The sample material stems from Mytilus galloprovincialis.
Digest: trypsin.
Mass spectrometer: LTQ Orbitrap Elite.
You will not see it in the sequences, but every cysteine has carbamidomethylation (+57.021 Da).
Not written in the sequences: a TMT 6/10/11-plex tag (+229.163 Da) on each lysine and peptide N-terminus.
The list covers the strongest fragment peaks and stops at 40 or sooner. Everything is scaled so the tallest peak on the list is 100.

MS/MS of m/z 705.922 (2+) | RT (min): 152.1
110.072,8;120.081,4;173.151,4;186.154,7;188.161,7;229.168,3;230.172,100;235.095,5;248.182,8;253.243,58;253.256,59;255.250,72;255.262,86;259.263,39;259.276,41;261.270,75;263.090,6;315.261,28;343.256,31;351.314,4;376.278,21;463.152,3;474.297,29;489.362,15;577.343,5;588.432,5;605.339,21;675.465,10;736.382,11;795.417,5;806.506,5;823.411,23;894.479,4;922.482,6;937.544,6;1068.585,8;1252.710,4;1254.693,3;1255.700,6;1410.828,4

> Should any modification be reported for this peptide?
No reportable modification.

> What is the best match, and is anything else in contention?
#1 IMMMSVLK, probability 0.99

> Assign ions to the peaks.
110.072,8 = n/a;120.081,4 = n/a;173.151,4 = n/a;186.154,7 = n/a;188.161,7 = n/a;229.168,3 = n/a;230.172,100 = tag ion;235.095,5 = n/a;248.182,8 = n/a;253.243,58 = n/a;253.256,59 = n/a;255.250,72 = n/a;255.262,86 = n/a;259.263,39 = n/a;259.276,41 = n/a;261.270,75 = n/a;263.090,6 = n/a;315.261,28 = a1;343.256,31 = b1;351.314,4 = n/a;376.278,21 = y1;463.152,3 = n/a;474.297,29 = b2;489.362,15 = y2;577.343,5 = a3;588.432,5 = y3;605.339,21 = b3;675.465,10 = y4;736.382,11 = b4;795.417,5 = a5;806.506,5 = y5;823.411,23 = b5;894.479,4 = n/a;922.482,6 = b6;937.544,6 = y6;1068.585,8 = y7;1252.710,4 = n/a;1254.693,3 = n/a;1255.700,6 = n/a;1410.828,4 = p

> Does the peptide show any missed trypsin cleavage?
Missed cleavages: none.

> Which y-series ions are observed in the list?
y1, y2, y3, y4, y5, y6 and y7.